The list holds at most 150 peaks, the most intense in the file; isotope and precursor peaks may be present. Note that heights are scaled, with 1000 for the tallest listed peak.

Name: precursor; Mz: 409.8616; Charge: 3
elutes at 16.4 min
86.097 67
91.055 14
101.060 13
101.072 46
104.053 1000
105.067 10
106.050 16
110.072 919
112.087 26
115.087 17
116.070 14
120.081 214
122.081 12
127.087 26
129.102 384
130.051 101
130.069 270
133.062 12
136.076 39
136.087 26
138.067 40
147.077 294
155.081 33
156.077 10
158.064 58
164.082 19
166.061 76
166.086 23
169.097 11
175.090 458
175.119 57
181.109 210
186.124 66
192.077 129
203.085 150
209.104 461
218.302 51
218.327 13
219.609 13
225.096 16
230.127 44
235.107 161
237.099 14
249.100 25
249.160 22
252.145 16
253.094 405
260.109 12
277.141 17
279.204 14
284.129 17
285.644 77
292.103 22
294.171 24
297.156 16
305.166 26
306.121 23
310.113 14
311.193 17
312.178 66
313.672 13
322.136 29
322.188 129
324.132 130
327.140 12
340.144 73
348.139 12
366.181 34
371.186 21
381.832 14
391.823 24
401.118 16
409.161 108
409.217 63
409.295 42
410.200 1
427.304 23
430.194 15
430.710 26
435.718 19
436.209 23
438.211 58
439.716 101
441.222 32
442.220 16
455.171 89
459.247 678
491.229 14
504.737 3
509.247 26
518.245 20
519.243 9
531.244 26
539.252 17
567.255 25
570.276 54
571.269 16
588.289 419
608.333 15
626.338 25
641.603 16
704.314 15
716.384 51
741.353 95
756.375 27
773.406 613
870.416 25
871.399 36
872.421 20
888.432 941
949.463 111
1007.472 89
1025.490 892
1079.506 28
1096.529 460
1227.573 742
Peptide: MAHDGKEHRF (prob. 99%)
Elemental formula: C52H78N18O15S | Explained intensity: 75% | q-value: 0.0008 | Taxon: Homo sapiens | Precursor neutral mass: 1226.563 Da | Order taken from the database: none
Matched peaks: immonium M (104.053), y(7) (888.432), immonium H (110.072), y(8) (1025.490), precursor (1227.573), y(3) (459.247), y(6) (773.406), AH internal (209.104), y(9) (1096.529), a(2) (175.090), y(4) (588.289), HD internal (253.094), immonium F (120.081), AH-CO internal (181.109), b(2) (203.085), AHD internal (324.132), y(2) (322.188), y(8)-H2O (1007.472), b(4) (455.171), y(4)-H2O²⁺ (285.644), b(3) (340.144), GK internal (186.124), HDGK internal (438.211), y(4)-H2O (570.276), y(5) (716.384), y(3)²⁺ (230.127), y(7)-NH3 (871.399), y(9)³⁺ (366.181), b(3)-H2O (322.136), y(9)-NH3 (1079.506), y(6)-NH3 (756.375), immonium R-NH3 (112.087), y(7)-H2O (870.416), y(7)-NH3²⁺ (436.209), y(1) (166.086), y(7)-H2O²⁺ (435.718), y(3)-NH3 (442.220), HD-CO internal (225.096), DGKE internal (430.194), HDG internal (310.113), y(8)-NH3²⁺ (504.737)

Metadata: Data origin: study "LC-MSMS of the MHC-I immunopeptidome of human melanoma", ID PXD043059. This sample is of Homo sapiens origin. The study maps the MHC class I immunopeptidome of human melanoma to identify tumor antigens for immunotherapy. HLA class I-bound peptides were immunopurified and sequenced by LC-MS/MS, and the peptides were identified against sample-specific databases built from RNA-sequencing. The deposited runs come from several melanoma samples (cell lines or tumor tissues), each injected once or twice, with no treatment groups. Experimental condition: extract: MHC class I immunoprecipitated peptides. The peptides under study were measured in the absence of a protease digestion step. Data were collected on orbitrap.